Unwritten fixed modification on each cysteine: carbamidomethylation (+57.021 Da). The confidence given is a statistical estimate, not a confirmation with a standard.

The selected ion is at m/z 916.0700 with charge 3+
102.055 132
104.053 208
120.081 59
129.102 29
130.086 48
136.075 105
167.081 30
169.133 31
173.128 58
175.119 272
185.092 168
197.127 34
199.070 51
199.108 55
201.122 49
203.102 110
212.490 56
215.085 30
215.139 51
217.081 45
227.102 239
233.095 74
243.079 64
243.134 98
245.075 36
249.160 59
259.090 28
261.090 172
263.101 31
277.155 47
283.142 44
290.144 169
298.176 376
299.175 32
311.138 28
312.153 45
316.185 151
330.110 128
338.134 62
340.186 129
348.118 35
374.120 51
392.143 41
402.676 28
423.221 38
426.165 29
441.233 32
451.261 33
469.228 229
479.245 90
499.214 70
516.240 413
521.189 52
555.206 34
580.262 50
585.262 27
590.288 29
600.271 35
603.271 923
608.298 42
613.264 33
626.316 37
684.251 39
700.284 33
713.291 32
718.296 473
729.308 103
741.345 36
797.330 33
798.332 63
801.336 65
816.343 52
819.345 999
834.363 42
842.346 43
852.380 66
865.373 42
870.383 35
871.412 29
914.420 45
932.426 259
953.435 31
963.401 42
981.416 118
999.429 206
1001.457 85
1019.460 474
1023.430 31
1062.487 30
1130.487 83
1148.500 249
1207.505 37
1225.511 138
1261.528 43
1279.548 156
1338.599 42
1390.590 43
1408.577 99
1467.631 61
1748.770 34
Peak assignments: 175.12 = y1 | 290.14 = y2 | 516.24 = y4 | 603.27 = y5 | 718.30 = y6 | 819.35 = y7 | 932.43 = y8 | 1019.46 = y9 | 1148.50 = y10 | 1279.55 = y11 | 1408.58 = y12 | 203.10 = b2 | 316.19 = b3 | 479.25 = b4 | 626.32 = b5 | 741.35 = b6 | 870.38 = b7 | 999.43 = b8 | 1225.51 = b10 | 1338.60 = b11 | 1467.63 = b12 | 499.21 = y4-NH3 | 585.26 = y5-H2O | 700.28 = y6-H2O | 801.34 = y7-H2O | 914.42 = y8-H2O | 1001.46 = y9-H2O | 1130.49 = y10-H2O | 1261.53 = y11-H2O | 1390.59 = y12-H2O | 865.37 = y15-H2O^2 | 185.09 = b2-H2O | 298.18 = b3-H2O | 608.30 = b5-H2O | 852.38 = b7-H2O | 981.42 = b8-H2O | 1207.51 = b10-H2O | 173.13 = internal-SL-CO | 197.13 = internal-TL-H2O | 199.07 = internal-ES-H2O | 199.11 = internal-EP-CO | 201.12 = internal-SL | 215.14 = internal-TL | 217.08 = internal-ES | 227.10 = internal-EP | 233.10 = internal-EM-CO | 243.08 = internal-EM-H2O | 243.13 = internal-EL | 245.08 = internal-DE | 249.16 = internal-LY-CO | 259.09 = internal-EE | 261.09 = internal-EM | 263.10 = internal-FD | 277.16 = internal-LY | 283.14 = internal-YF-CO | 311.14 = internal-YF | 330.11 = internal-MES-H2O | 340.19 = internal-PEL | 348.12 = internal-MES | 374.12 = internal-DEE | 392.14 = internal-FDE | 426.17 = internal-YFD | 469.23 = internal-EPEL | 521.19 = internal-FDEE | 555.21 = internal-YFDE | 600.27 = internal-PELEM | 729.31 = internal-PELEME | 102.06 = immonium E | 104.05 = immonium M | 120.08 = immonium F | 136.08 = immonium Y | 299.18 = b3-H2O+i
Assignment: TTLYFDEEPELEMESLTDSPEDR (99%)
Modified residues: none | Elemental formula: C117H176N26O48S | Precursor mass error: +1.1 ppm | Matched intensity: 90% | Cleavages seen: 19 of 22 | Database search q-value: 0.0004 | Source protein: Protein piccolo (Pclo, Q9QYX7)

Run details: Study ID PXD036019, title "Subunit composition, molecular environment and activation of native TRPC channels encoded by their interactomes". The study's record names Mus musculus and Rattus norvegicus. Peptides were generated by digestion with trypsin.